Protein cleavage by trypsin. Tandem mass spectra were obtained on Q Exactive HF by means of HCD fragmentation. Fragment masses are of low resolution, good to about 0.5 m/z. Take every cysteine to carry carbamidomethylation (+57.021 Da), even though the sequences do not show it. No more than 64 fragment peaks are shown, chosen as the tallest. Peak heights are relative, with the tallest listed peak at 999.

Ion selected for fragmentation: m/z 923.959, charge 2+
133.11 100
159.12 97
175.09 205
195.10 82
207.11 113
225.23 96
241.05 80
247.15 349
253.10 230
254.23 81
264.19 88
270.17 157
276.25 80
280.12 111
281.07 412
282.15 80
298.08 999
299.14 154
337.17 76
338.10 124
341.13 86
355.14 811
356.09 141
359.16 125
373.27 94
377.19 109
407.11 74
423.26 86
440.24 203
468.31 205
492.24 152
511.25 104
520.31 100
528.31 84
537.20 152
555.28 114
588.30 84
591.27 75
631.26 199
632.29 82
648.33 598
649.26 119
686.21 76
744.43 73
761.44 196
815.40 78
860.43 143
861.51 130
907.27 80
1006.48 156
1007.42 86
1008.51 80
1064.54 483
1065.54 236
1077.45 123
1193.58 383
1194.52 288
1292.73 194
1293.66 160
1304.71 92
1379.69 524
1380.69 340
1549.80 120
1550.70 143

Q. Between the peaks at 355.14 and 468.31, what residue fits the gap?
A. The spacing comes out at 113.17. That corresponds to leucine or isoleucine (L/I), residue mass 113.08.

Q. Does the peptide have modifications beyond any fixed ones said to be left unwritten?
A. No reportable modification.

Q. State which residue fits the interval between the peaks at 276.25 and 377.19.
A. Peak-to-peak difference 100.94; matches threonine (T), residue mass 101.05.

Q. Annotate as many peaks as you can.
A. y1 (175.09), y2 (276.25), y3 (377.19), y6 (648.33), y7 (761.44), y8 (860.43), y10 (1064.54), y11 (1193.58), y12 (1292.73), y13 (1379.69), y15 (1549.80), b2 (298.08), b3 (355.14), b4 (468.31), b5 (555.28), y3-H2O (359.16), y6-NH3 (631.26), y7-NH3 (744.43), y11-H2O++ (588.30), b2-H2O (280.12), b3-H2O (337.17), b3-NH3 (338.10), b5-H2O (537.20), b11-H2O++ (591.27), a1 (133.11), a2 (270.17), a4 (440.24), b3 isotope (356.09), y6-NH3 isotope (632.29), y6 isotope (649.26), y10 isotope (1065.54), y11 isotope (1194.52), y12 isotope (1293.66), y13 isotope (1380.69), y15 isotope (1550.70)

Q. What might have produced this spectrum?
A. CHGLSVEGFVLPSSTTR, 0.99

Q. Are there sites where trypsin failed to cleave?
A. There are none.

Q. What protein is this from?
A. Phosphorylase b kinase regulatory subunit alpha, skeletal muscle isoform (PHKA1, P46020), residues 1082 to 1098.

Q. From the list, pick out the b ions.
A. b2, b3, b4 and b5.

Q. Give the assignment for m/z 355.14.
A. The peak at m/z 355.14 is the ion b3, which here means the first 3 residues (CHG), charge 1+.